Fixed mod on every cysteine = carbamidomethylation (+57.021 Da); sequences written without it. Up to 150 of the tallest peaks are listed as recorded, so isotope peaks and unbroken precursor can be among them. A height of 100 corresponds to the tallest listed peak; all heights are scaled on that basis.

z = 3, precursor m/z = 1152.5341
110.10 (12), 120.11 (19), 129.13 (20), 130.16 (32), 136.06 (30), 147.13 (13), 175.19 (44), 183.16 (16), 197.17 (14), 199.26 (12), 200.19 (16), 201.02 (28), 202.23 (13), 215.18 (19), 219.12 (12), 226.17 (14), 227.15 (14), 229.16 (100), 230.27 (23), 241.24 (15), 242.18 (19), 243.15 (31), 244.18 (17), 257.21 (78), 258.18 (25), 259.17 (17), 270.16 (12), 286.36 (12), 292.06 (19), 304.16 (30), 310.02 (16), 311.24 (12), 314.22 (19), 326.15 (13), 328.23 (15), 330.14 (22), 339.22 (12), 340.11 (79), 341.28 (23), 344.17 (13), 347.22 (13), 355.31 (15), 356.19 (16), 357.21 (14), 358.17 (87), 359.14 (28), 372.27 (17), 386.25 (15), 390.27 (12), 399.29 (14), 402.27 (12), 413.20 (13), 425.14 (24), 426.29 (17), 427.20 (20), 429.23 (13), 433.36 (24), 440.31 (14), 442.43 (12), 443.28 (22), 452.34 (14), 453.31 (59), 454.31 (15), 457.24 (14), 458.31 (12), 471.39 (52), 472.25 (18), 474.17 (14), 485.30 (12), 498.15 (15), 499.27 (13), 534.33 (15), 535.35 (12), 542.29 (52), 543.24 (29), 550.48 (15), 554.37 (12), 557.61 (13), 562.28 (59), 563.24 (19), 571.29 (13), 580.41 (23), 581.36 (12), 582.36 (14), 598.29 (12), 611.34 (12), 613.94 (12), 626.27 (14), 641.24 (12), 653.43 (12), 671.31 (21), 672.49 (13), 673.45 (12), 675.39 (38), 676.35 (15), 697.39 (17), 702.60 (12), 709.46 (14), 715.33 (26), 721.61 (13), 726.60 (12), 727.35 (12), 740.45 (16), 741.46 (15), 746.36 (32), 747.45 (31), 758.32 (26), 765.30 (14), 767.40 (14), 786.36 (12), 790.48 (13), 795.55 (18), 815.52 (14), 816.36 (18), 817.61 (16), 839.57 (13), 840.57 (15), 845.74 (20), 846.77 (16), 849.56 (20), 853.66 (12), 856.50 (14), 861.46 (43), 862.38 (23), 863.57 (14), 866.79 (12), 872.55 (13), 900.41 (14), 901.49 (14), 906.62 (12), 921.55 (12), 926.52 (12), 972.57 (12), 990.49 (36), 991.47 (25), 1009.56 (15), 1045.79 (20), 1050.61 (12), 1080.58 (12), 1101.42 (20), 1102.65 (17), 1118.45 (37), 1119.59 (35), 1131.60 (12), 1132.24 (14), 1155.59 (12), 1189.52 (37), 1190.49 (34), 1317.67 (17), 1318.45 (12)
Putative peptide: [Delta:H(2)C(2)]-VMTLAESMTEHPELTAEEIQAQEDAIEEER
Reliability: probable
PTMs: an acetaldehyde adduct on the N-terminus | Theoretical neutral mass: 3454.5756 Da | Precursor error: +1.4 ppm | Intensity explained: 34% | Cleavages seen: 15 of 29 | Taxon: Salmonella phage | Order not fixed by the main ion series: V1-M2, M8-I19, Q22-E23
Assignments: imm(H) at 110.10, y1 at 175.19, a2 at 229.16, b2 at 257.21, y2 at 304.16, b3 at 358.17, b3 isotope at 359.14, b4-H2O at 453.31, b4-H2O isotope at 454.31, b4 at 471.39, b4 isotope at 472.25, b5 at 542.29, y4 at 562.28, y4 isotope at 563.24, b6 at 671.31, y5 at 675.39, y5 isotope at 676.35, b7-H2O at 740.45, y6 at 746.36, b7 at 758.32, y7 at 861.46, y7 isotope at 862.38, y8 or b9 at 990.49, y9 at 1118.45, y10 at 1189.52, y10 isotope at 1190.49, y11 at 1317.67

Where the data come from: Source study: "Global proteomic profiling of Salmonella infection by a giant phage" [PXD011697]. Taxon: Salmonella phage SPN3US. Conditions of this sample: material: cells; medium: M9CA medium with glucose. Peptides were generated by digestion with trypsin. Acquisition was done on Orbitrap Fusion Lumos. The fragment scans are low resolution (about ±0.5 m/z).